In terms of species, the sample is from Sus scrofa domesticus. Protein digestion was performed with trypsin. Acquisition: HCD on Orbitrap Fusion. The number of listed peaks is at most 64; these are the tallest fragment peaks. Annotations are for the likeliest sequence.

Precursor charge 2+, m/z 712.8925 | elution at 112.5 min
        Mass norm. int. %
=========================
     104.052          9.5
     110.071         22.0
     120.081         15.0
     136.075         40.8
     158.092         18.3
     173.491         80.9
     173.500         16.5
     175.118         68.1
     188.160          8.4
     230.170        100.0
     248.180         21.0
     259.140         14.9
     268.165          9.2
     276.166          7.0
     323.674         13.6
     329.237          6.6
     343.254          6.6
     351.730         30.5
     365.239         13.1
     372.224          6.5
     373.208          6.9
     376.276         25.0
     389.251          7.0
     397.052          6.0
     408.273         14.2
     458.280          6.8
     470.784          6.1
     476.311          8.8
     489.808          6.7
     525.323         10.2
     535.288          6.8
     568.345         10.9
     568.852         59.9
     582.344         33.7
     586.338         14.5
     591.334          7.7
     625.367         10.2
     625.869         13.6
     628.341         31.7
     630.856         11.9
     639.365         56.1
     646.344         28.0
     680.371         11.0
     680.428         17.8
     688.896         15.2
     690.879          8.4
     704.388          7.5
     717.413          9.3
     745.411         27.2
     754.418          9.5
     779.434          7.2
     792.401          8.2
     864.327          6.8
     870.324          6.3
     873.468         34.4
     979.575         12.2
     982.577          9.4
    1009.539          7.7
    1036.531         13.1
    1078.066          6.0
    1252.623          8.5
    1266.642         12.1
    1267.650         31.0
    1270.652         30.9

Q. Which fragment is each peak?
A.
* 104.052 = immonium M
* 136.075 = immonium Y
* 158.092 = y1-NH3
* 175.118 = y1
* 230.170 = whole tag
* 259.140 = y2-NH3
* 276.166 = y2
* 372.224 = y3-NH3
* 373.208 = b4(2+)
* 389.251 = y3
* 535.288 = y4-NH3
* 568.852 = y7(2+)
* 646.344 = b3
* 680.371 = y5
* 717.413 = a4
* 745.411 = b4
* 779.434 = y6
* 873.468 = b5
* 1036.531 = b6

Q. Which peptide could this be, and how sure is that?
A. (ac)-MDK(tmt)VQYLTR (near certain)

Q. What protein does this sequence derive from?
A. Phospholamban (PLN, P61013), residues 1 to 9.

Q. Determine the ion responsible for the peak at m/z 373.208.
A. m/z 373.208 is labelled b4(2+), which refers to the first 4 residues (MDKV), charge 2+.

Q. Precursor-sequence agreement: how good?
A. The deviation from the calculated m/z of 712.8921 is +0.6 ppm.